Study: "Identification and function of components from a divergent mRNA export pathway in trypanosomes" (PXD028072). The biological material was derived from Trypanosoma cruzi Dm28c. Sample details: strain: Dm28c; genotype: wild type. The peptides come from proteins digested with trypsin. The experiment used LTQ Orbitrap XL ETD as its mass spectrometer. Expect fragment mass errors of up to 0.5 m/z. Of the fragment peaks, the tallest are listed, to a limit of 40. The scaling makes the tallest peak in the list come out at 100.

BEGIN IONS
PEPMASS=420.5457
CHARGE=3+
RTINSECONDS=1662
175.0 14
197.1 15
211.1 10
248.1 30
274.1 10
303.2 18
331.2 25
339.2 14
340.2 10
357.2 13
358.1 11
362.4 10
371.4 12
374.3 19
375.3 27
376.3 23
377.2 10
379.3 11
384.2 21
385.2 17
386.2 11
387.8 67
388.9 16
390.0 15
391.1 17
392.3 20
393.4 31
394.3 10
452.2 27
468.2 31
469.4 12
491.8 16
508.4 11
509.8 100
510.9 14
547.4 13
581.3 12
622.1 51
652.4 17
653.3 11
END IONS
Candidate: QIDELNEDKR (confidence 99%)
PTMs: none; Molecular formula: C51H86N16O21; Monoisotopic mass: 1258.6153 Da; Precursor mass error: -0.1 ppm; Share of listed intensity explained: 41%; Cleavages seen: 7 of 9; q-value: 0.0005; Source protein: 9,11-endoperoxide prostaglandin H2 reductase (Tc00.1047053511287.49, Q4DJ07); Species: Trypanosoma cruzi; Stretches of unproven order: Q1-I2, E7-D8
Marked peaks: 509.8 [y8^2] | 387.8 [y6^2] | 468.2 [b4-H2O] | 452.2 [y7^2] | 331.2 [y5^2] | 303.2 [y2] | 175.0 [y1] | 339.2 [b3-H2O] | 547.4 [y4] | 357.2 [b3 or b6^2] | 469.4 [b4-H2O iso1]